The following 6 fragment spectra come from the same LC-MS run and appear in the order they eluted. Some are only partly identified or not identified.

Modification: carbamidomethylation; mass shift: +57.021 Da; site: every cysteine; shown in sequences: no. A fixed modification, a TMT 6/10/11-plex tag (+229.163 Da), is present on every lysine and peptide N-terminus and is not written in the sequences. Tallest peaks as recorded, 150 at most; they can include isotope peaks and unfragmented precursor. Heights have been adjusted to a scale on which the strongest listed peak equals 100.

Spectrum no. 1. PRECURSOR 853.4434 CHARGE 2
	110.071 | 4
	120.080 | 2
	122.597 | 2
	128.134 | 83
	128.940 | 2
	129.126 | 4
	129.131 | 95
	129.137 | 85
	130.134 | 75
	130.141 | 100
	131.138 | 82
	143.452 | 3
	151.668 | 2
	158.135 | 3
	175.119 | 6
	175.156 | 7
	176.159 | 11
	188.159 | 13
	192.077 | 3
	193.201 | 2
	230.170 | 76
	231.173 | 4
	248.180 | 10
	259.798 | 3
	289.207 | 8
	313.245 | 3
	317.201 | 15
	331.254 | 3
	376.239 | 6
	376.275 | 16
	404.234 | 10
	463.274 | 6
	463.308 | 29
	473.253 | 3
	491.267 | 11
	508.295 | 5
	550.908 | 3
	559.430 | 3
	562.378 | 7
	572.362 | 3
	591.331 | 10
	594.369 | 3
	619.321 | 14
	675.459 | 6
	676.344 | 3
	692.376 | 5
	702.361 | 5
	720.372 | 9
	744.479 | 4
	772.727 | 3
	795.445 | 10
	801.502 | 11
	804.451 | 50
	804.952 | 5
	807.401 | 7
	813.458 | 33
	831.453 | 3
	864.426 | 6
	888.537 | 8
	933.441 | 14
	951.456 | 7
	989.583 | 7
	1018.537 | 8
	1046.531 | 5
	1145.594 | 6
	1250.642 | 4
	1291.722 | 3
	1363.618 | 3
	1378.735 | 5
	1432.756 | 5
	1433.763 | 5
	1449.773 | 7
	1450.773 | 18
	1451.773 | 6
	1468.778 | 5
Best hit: SSSQTSGS[+79.9663]LVSK
Confidence: 0.99
Elemental formula: C62[13C]8H123N16[15N]2O28P
Precursor neutral mass: 1704.872 Da
Fragment annotation: 128.13 reporter ion | 129.13 reporter ion | 129.13 reporter ion | 129.14 reporter ion | 130.13 reporter ion | 130.14 reporter ion | 131.14 reporter ion | 230.17 cleaved tag | 231.17 cleaved tag isotope | 289.21 a(1) | 317.20 b(1) | 376.24 a(2) | 376.28 y(1) | 404.23 b(2) | 463.27 a(3) | 463.31 y(2) | 473.25 b(3)-H2O | 491.27 b(3) | 562.38 y(3) | 591.33 a(4) | 619.32 b(4) | 675.46 y(4) | 692.38 a(5) | 702.36 b(5)-H2O | 720.37 b(5) | 744.48 y(5)-H3PO4 | 801.50 y(6)-H3PO4 | 804.45 precursor-H3PO4++ | 804.95 precursor-H3PO4++ isotope | 807.40 b(6) | 864.43 b(7) | 888.54 y(7)-H3PO4 | 933.44 b(8)-H3PO4 | 989.58 y(8)-H3PO4 | 1046.53 b(9)-H3PO4 | 1145.59 b(10)-H3PO4

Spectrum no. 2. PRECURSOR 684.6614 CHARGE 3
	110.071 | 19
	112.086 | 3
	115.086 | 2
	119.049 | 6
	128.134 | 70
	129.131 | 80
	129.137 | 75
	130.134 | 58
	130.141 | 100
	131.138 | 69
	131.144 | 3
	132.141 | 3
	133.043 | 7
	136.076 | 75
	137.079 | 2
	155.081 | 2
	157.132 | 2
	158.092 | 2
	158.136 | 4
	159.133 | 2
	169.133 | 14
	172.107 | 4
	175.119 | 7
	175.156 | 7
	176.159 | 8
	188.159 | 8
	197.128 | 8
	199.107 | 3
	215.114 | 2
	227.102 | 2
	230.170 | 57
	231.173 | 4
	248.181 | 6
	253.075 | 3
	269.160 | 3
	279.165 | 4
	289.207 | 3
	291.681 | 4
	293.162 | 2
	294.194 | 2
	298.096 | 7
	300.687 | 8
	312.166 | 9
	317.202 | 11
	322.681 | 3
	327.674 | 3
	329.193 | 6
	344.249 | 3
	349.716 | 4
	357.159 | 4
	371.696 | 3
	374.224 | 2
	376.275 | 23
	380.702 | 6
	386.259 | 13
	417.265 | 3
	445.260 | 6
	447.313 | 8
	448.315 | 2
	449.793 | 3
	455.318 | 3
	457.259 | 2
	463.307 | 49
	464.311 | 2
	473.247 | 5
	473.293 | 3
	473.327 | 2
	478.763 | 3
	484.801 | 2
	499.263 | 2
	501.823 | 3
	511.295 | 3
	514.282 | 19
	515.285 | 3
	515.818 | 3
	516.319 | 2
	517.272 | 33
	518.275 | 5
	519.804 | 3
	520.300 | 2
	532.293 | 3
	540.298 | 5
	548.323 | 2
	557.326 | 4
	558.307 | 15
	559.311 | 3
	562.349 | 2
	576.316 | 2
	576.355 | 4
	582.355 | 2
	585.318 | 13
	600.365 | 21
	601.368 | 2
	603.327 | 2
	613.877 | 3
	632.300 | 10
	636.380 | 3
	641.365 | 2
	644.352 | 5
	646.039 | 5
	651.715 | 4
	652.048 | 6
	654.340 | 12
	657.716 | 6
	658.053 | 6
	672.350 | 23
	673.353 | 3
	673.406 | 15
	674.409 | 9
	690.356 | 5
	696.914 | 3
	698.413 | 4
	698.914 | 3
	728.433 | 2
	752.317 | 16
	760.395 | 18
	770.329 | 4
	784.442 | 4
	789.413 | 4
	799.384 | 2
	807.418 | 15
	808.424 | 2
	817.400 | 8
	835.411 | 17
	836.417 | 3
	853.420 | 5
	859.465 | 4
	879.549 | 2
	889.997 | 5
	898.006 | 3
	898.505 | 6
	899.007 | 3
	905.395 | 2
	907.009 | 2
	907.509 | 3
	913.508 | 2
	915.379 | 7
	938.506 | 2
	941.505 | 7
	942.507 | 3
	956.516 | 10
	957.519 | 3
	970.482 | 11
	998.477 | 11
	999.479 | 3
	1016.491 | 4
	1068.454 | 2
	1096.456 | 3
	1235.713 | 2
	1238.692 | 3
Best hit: SQS[+79.9663]ASYYPVCHSK
Confidence: 0.80
Competing matches: SQSAS[+79.9663]YYPVCHSK 0.15
Precursor neutral mass: 2050.962 Da
Fragment annotation under the best match: 110.07 imm. H | 128.13 reporter ion | 129.13 reporter ion | 129.14 reporter ion | 130.13 reporter ion | 130.14 reporter ion | 131.14 reporter ion | 131.14 reporter ion | 132.14 reporter ion isotope | 133.04 imm. C(cam) | 136.08 imm. Y | 137.08 imm. Y isotope | 169.13 int(PV-CO) | 197.13 int(PV) | 230.17 cleaved tag | 231.17 cleaved tag isotope | 289.21 a(1) | 291.68 y(3)-H2O++ | 298.10 int(CH) | 300.69 y(3)++ | 317.20 b(1) | 357.16 int(PVC) | 371.70 y(4)-H2O++ | 376.28 y(1) | 380.70 y(4)++ | 417.27 a(2) | 445.26 b(2) | 463.31 y(2) | 464.31 y(2) isotope | 478.76 y(6)++ | 514.28 b(3)-H3PO4 | 515.29 b(3)-H3PO4 isotope | 582.36 y(3)-H2O | 585.32 b(4)-H3PO4 | 600.37 y(3) | 601.37 y(3) isotope | 672.35 b(5)-H3PO4 | 673.35 b(5)-H3PO4 isotope | 752.32 b(5)-H2O | 760.40 y(4) | 770.33 b(5) | 835.41 b(6)-H3PO4 | 836.42 b(6)-H3PO4 isotope | 859.47 y(5) | 915.38 b(6)-H2O | 938.51 y(6)-H2O | 956.52 y(6) | 957.52 y(6) isotope | 998.48 b(7)-H3PO4 | 999.48 b(7)-H3PO4 isotope | 1068.45 a(7) | 1096.46 b(7)

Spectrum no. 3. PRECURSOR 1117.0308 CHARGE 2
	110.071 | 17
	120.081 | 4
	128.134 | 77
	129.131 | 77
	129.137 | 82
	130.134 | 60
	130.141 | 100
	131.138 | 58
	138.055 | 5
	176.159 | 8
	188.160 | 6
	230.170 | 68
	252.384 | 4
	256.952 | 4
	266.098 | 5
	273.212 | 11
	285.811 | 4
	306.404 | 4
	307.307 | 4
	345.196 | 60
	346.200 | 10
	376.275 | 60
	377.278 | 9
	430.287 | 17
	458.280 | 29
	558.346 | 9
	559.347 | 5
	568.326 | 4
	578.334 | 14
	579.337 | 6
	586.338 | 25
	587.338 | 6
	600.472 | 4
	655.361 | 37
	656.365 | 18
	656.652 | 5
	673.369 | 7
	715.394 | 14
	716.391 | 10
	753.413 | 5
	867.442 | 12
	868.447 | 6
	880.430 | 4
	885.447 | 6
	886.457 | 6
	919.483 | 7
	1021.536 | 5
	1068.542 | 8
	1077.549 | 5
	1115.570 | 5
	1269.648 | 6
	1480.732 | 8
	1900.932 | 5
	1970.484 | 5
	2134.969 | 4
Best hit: DLQS[+79.9663]PDFTTGFHSDK
Confidence: 0.65
Competing matches: DLQSPDFTT[+79.9663]GFHSDK 0.20; DLQSPDFT[+79.9663]TGFHSDK 0.15
Precursor neutral mass: 2232.047 Da
Fragment annotation under the best match: 110.07 imm. H | 120.08 imm. F | 128.13 reporter ion | 129.13 reporter ion | 129.14 reporter ion | 130.13 reporter ion | 130.14 reporter ion | 131.14 reporter ion | 230.17 cleaved tag | 345.20 b(1) | 346.20 b(1) isotope | 376.28 y(1) | 377.28 y(1) isotope | 430.29 a(2) | 458.28 b(2) | 558.35 a(3) | 559.35 a(3) isotope | 568.33 b(3)-H2O | 578.33 y(3) | 579.34 y(3) isotope | 586.34 b(3) | 587.34 b(3) isotope | 655.36 b(4)-H3PO4 | 656.37 b(4)-H3PO4 isotope | 715.39 y(4) | 716.39 y(4) isotope | 867.44 b(6)-H3PO4 | 868.45 b(6)-H3PO4 isotope | 919.48 y(6) | 1480.73 y(11)

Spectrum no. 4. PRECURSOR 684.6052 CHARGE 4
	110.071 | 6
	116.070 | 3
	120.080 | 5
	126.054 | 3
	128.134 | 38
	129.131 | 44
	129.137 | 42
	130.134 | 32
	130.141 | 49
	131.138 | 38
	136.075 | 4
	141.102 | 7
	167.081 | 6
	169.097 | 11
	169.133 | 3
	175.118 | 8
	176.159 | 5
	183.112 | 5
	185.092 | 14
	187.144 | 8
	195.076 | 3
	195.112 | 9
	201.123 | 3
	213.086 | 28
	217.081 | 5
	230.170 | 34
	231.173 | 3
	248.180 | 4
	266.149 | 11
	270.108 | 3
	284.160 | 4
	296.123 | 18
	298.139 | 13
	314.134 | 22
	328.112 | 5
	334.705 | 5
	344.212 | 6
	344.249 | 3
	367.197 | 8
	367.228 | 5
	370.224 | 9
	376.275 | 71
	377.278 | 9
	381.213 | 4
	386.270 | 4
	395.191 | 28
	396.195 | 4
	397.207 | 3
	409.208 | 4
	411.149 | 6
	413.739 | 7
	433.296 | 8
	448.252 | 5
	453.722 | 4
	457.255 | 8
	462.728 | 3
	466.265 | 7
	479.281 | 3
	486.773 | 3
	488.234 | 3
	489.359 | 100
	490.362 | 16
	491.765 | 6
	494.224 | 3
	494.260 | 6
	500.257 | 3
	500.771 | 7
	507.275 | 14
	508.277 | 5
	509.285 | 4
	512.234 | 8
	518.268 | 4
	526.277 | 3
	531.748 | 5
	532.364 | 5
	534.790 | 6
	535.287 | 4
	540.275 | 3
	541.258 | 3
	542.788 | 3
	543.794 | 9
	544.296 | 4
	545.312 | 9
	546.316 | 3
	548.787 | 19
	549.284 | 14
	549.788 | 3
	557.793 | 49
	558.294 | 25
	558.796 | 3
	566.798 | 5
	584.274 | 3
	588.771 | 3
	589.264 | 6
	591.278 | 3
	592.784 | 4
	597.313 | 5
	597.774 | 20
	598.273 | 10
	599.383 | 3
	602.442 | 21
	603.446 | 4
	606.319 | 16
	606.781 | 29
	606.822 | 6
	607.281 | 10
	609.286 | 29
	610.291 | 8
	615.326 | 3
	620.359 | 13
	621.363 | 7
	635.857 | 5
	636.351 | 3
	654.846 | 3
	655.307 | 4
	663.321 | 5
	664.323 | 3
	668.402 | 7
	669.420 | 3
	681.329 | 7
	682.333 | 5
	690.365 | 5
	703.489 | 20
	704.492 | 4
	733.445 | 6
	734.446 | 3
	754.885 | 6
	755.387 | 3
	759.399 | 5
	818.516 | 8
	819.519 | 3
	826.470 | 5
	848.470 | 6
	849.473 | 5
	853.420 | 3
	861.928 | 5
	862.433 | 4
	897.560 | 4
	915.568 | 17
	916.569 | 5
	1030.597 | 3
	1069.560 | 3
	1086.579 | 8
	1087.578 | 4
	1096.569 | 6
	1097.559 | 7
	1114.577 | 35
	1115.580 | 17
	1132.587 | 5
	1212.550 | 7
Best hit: RVNS[+79.9663]ASSSNPPAEVDPDTILK
Confidence: 0.98
Elemental formula: C108[13C]8H194N29[15N]2O42P
Precursor neutral mass: 2734.392 Da
Fragment annotation: 128.13 reporter ion | 129.13 reporter ion | 129.14 reporter ion | 130.13 reporter ion | 130.14 reporter ion | 131.14 reporter ion | 141.10 int(PA-CO) | 169.10 int(PA) | 185.09 int(DP-CO) | 195.11 int(PP) | 213.09 int(DP) | 217.08 int(DT) | 230.17 cleaved tag | 231.17 cleaved tag isotope | 266.15 int(PPA) | 296.12 int(PDT-H2O) | 298.14 int(PAE) | 314.13 int(PDT) | 328.11 int(DPD) | 334.71 b(4)-H3PO4++ | 370.22 b(5)-H3PO4++ | 376.28 y(1) | 377.28 y(1) isotope | 386.27 b(1) | 395.19 int(PPAE) | 396.20 int(PPAE) isotope | 397.21 int(PAEV) | 413.74 b(6)-H3PO4++ | 453.72 b(6)-H2O++ | 457.26 b(7)-H3PO4++ | 462.73 b(6)++ | 489.36 y(2) | 490.36 y(2) isotope | 494.26 int(PPAEV) | 500.77 b(8)-H3PO4++ | 512.23 int(PAEVD) | 557.79 b(9)-H3PO4++ | 558.29 b(9)-H3PO4++ isotope | 558.80 b(9)-H3PO4++ 2nd isotope | 597.77 b(9)-H2O++ | 598.27 b(9)-H2O++ isotope | 599.38 b(3) | 602.44 y(3) | 603.45 y(3) isotope | 606.32 b(10)-H3PO4++ | 606.78 b(9)++ | 606.82 b(10)-H3PO4++ isotope | 607.28 b(9)++ isotope | 609.29 int(PPAEVD) | 610.29 int(PPAEVD) isotope | 654.85 b(11)-H3PO4++ | 655.31 b(10)++ | 668.40 b(4)-H3PO4 | 690.37 b(12)-H3PO4++ | 703.49 y(4) | 704.49 y(4) isotope | 754.89 b(13)-H3PO4++ | 755.39 b(13)-H3PO4++ isotope | 818.52 y(5) | 819.52 y(5) isotope | 826.47 b(6)-H3PO4 | 861.93 b(15)-H3PO4++ | 862.43 b(15)-H3PO4++ isotope | 897.56 y(6)-H2O | 915.57 y(6) | 916.57 y(6) isotope | 1030.60 y(7) | 1114.58 b(9)-H3PO4 | 1115.58 b(9)-H3PO4 isotope | 1212.55 b(9)

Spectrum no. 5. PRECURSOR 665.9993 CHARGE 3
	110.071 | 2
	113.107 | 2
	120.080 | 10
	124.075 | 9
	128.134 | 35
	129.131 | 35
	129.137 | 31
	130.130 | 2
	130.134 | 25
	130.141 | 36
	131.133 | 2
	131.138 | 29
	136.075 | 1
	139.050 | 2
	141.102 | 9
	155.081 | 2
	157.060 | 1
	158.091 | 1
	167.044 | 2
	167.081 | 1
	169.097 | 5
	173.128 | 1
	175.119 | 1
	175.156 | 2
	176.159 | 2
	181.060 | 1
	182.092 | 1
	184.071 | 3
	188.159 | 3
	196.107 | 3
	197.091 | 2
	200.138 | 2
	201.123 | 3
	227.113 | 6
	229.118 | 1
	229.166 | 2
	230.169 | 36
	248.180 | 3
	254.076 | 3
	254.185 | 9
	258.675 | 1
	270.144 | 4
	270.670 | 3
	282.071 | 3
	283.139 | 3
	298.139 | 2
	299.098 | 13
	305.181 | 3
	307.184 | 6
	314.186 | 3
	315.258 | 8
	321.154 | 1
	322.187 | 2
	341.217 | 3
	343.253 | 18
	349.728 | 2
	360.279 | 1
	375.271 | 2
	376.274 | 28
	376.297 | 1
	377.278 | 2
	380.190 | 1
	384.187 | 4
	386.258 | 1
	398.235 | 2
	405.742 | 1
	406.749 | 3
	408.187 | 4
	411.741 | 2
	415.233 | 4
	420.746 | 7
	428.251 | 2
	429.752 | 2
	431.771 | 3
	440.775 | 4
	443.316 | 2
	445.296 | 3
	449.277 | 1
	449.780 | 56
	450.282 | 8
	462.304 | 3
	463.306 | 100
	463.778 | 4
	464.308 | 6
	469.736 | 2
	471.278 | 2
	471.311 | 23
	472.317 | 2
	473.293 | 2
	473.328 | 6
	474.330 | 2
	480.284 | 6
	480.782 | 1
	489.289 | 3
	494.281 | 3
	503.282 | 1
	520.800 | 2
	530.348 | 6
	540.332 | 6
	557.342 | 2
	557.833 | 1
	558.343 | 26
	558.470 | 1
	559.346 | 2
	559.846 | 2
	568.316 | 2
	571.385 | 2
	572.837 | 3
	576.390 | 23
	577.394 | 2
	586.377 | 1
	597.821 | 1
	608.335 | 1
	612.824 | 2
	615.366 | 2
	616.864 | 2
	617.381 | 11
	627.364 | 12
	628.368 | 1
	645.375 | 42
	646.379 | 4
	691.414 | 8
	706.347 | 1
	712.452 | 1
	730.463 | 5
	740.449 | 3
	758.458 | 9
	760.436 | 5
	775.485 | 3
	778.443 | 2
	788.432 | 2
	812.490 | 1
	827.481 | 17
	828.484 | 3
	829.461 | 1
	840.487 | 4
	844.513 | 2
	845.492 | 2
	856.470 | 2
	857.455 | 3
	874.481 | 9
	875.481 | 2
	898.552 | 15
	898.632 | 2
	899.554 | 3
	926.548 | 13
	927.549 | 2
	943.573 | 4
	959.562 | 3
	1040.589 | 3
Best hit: IQSSLS[+79.9663]VNS[+79.9663]DISK
Confidence: 0.99
Elemental formula: C73[13C]8H142N18[15N]2O33P2
Precursor neutral mass: 1994.976 Da
Fragment annotation: 128.13 reporter ion | 129.13 reporter ion | 129.14 reporter ion | 130.13 reporter ion | 130.13 reporter ion | 130.14 reporter ion | 131.13 reporter ion | 131.14 reporter ion | 173.13 int(SL-CO) | 201.12 int(SL) | 229.12 int(DI) | 230.17 cleaved tag | 315.26 a(1) | 343.25 b(1) | 376.27 y(1) | 377.28 y(1) isotope | 443.32 a(2) | 445.30 y(2)-H2O | 463.31 y(2) | 464.31 y(2) isotope | 471.31 b(2) | 472.32 b(2) isotope | 530.35 a(3) | 540.33 b(3)-H2O | 558.34 b(3) | 559.35 b(3) isotope | 576.39 y(3) | 577.39 y(3) isotope | 617.38 a(4) | 627.36 b(4)-H2O | 628.37 b(4)-H2O isotope | 645.38 b(4) | 646.38 b(4) isotope | 691.41 y(4) | 730.46 a(5) | 740.45 b(5)-H2O | 758.46 b(5) | 760.44 y(5)-H3PO4 | 827.48 b(6)-H3PO4 | 828.48 b(6)-H3PO4 isotope | 874.48 y(6)-H3PO4 | 875.48 y(6)-H3PO4 isotope | 926.55 b(7)-H3PO4 | 927.55 b(7)-H3PO4 isotope | 1040.59 b(8)-H3PO4

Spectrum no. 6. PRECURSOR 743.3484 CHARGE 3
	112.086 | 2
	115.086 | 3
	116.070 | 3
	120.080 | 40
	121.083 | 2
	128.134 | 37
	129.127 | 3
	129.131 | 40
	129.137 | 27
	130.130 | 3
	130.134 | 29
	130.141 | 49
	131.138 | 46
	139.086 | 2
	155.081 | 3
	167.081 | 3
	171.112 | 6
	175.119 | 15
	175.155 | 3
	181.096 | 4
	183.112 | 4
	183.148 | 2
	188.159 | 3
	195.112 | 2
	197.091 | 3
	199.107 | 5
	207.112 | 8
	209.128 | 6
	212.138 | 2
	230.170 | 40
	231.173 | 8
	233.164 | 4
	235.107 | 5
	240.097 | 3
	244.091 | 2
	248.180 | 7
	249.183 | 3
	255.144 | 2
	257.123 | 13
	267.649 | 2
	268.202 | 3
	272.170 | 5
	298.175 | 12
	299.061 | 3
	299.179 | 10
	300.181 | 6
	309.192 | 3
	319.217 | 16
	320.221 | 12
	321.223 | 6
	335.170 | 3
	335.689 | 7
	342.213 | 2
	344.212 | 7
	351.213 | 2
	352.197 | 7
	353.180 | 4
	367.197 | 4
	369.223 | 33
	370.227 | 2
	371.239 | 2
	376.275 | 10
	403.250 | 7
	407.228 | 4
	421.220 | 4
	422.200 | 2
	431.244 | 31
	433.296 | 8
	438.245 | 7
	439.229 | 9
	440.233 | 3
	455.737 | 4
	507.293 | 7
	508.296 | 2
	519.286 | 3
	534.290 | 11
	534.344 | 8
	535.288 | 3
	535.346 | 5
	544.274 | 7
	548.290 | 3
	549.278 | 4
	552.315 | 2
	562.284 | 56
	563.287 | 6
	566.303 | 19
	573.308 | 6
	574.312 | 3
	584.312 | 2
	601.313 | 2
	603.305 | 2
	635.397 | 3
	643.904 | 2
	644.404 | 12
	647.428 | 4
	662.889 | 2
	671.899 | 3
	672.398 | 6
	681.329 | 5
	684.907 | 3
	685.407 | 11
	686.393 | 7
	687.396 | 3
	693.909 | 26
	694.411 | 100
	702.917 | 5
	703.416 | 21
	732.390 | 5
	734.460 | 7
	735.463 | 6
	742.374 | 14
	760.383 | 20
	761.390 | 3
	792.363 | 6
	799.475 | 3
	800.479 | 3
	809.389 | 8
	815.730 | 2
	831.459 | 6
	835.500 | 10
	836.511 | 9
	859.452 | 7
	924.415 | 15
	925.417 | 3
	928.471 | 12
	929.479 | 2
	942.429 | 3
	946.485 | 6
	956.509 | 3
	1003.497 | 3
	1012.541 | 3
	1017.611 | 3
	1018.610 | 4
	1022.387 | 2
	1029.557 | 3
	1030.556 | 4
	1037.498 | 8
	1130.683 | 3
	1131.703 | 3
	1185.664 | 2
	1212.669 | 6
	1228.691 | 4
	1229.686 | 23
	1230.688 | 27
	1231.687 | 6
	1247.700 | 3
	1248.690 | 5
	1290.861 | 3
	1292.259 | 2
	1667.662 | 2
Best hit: NSMPTVSFLDQDQS[+79.9663]PPR
Confidence: 0.99
Elemental formula: C89[13C]4H148N24[15N]O34PS
Precursor neutral mass: 2227.023 Da
Fragment annotation: 112.09 imm. R-NH3 | 120.08 imm. F | 121.08 imm. F isotope | 128.13 reporter ion | 129.13 reporter ion | 129.13 reporter ion | 129.14 reporter ion | 130.13 reporter ion | 130.13 reporter ion | 130.14 reporter ion | 131.14 reporter ion | 175.12 y(1) | 230.17 cleaved tag | 231.17 cleaved tag isotope | 255.14 y(2)-NH3 | 272.17 y(2) | 298.18 int(PTV) | 344.21 b(1) | 351.21 y(3)-H2O | 352.20 y(3)-NH3 | 369.22 y(3) | 370.23 y(3) isotope | 403.25 a(2) | 431.24 b(2) | 438.25 y(4)-H3PO4 | 534.29 a(3) | 535.29 a(3) isotope | 544.27 b(3)-H2O | 562.28 b(3) | 563.29 b(3) isotope | 566.30 y(5)-H3PO4 | 681.33 y(6)-H3PO4 | 732.39 a(5) | 760.38 b(5) | 761.39 b(5) isotope | 809.39 y(7)-H3PO4 | 831.46 a(6) | 859.45 b(6) | 924.42 y(8)-H3PO4 | 925.42 y(8)-H3PO4 isotope | 928.47 b(7)-H2O | 929.48 b(7)-H2O isotope | 946.49 b(7) | 1022.39 y(8) | 1037.50 y(9)-H3PO4

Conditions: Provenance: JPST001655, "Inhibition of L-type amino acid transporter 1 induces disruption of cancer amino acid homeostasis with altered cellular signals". Sample origin: Homo sapiens. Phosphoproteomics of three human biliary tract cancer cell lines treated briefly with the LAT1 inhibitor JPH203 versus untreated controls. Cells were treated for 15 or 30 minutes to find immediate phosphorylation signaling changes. Recorded for this sample: material: biliary tract cancer cells; strain: KKU-100; time: 30 min; extract: Fe(III)-IMAC phosphopeptide enrichment. The enzyme used for digestion was trypsin. The instrument in this experiment was Q Exactive.